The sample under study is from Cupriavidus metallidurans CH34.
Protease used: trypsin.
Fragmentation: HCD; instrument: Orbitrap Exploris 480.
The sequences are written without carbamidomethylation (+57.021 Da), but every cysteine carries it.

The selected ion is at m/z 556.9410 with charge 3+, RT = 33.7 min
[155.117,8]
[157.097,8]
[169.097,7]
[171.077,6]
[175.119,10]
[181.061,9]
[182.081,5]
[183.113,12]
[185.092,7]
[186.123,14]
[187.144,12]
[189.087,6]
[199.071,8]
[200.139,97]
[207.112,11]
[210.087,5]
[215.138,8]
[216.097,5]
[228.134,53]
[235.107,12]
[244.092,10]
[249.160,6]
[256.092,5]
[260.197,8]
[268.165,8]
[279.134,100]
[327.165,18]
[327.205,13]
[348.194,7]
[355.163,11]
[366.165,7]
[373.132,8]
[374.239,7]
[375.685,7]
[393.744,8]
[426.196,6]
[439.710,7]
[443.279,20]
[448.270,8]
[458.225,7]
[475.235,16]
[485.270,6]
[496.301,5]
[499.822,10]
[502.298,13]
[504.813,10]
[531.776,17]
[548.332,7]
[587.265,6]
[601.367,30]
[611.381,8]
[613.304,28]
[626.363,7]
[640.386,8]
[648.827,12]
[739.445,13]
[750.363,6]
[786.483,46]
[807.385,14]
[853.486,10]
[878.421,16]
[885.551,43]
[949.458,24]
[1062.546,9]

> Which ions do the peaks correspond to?
175.119,y1
189.087,a2
199.071,b2-18
228.134,int. GVA
256.092,b3-18
348.194,int. AYL
355.163,b4-18
375.685,y6^2
426.196,b5-18
439.710,y8^2
475.235,y9^2
531.776,y10^2
613.304,y5
648.827,y12^2
750.363,y6
807.385,y7
878.421,y8
949.458,y9
1062.546,y10

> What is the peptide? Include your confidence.
ESGVAYLAAGHHATER
Probability correct: 99%

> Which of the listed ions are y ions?
y1, y5, y6, y7, y8, y9, y10 and y12.

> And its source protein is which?
GTP cyclohydrolase 1 type 2 homolog (Rmet_3232, Q1LIC2), residues 206 to 221.

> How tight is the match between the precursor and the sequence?
We calculate m/z 556.9411, so the error is -0.2 ppm.